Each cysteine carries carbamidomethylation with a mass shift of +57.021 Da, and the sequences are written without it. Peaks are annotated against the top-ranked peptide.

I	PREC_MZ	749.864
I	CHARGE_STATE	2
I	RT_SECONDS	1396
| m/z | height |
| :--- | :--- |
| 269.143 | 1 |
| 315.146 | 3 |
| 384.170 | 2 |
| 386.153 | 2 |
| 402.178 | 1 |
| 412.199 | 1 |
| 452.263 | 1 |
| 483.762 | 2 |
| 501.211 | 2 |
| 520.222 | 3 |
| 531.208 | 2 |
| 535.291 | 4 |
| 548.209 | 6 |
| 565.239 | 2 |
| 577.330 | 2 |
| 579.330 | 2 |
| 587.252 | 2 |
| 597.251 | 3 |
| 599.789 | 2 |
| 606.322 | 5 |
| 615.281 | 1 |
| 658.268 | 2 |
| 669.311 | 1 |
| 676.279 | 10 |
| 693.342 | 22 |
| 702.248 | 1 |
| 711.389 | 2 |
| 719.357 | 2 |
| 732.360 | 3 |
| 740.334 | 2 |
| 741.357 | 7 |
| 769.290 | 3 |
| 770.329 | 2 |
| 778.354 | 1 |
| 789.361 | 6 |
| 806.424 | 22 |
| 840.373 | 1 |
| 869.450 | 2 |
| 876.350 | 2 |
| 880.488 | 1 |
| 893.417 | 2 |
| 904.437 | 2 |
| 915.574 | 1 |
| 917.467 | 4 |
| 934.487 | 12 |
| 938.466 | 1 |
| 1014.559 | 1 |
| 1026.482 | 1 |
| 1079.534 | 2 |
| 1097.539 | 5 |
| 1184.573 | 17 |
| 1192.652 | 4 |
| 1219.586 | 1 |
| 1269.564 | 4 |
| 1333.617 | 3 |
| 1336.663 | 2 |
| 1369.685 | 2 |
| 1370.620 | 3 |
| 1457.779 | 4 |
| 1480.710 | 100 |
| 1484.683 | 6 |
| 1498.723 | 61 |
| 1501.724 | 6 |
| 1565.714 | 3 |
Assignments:
- 693.342: y7
- 806.424: y8 +L
- 934.487: y9 +Q
- 1097.539: y10 +Y
- 1184.573: y11 +S
- 315.146: b2 +QW
- 402.178: b3 +S
- 565.239: b4 +Y
- 893.417: b7 +QLS
- 917.467: y9-NH3
- 1079.534: y10-H2O
- 384.170: b3-H2O
- 548.209: b4-NH3
- 676.279: b5-NH3
- 789.361: b6-NH3
- 1219.586: b11-H2O
- 741.357: p-NH3²⁺
- 1498.723: p
Candidate: QWSYQLSATTADK 99%
Modifications: none
Calculated monoisotopic mass: 1497.7100 Da
Matched intensity: 48%
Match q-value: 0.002
Precursor neutral mass: 1497.713 Da
Order not shown by the fragments: Q1-W2, A8-K13

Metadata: The material is from Phytophthora nicotianae. The digesting enzyme was trypsin. MS/MS acquired on timsTOF Pro.